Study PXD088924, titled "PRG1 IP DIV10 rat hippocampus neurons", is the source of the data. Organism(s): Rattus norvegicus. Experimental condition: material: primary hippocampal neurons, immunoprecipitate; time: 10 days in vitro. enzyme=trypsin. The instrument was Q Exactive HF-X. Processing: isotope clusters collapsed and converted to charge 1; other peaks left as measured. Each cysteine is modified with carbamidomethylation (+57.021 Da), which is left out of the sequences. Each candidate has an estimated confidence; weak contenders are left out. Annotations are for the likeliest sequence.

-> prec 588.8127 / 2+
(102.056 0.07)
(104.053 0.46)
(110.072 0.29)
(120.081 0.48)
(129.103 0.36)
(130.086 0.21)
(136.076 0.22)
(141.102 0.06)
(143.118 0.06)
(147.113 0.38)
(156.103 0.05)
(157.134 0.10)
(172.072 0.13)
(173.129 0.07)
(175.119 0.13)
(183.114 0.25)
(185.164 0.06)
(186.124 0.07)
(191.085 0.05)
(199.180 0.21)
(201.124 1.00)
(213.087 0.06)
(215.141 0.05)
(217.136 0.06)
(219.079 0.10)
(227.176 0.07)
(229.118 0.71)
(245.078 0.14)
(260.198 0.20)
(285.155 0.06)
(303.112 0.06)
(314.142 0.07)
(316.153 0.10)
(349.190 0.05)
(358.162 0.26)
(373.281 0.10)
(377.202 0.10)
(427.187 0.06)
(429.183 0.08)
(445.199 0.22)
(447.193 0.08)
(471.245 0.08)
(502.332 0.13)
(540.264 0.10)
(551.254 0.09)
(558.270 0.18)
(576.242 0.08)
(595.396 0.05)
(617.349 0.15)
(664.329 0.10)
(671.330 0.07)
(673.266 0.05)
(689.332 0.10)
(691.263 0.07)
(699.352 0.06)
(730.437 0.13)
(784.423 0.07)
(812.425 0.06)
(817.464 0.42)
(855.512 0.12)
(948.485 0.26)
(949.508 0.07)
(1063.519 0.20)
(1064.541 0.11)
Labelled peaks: 147.11 is y1 +K, 260.20 is y2 +I, 373.28 is y3 +I, 502.33 is y4 +E, 617.35 is y5 +D, 730.44 is y6 +L, 817.46 is y7 +S, 1063.52 is y9 +DM, 229.12 is b2 +ID, 447.19 is b4 +MS, 129.10 is y1-H2O, 130.09 is y1-NH3, 429.18 is b4-H2O, 201.12 is a2, 191.09 is internal MS-CO, 199.18 is internal II-CO, 219.08 is internal MS, 227.18 is internal II, 245.08 is internal DE, 316.15 is internal SLD, 358.16 is internal LDE, 471.25 is internal LDEI, 102.06 is immonium E, 104.05 is immonium M
Candidate: IDMSLDEIIK [very high, 99%]
PTMs: none
Theoretical neutral mass: 1175.6108 Da
Matched intensity: 57%
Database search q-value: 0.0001
Species: Rattus norvegicus
Neutral mass: 1175.611 Da
Stretches of unproven order: none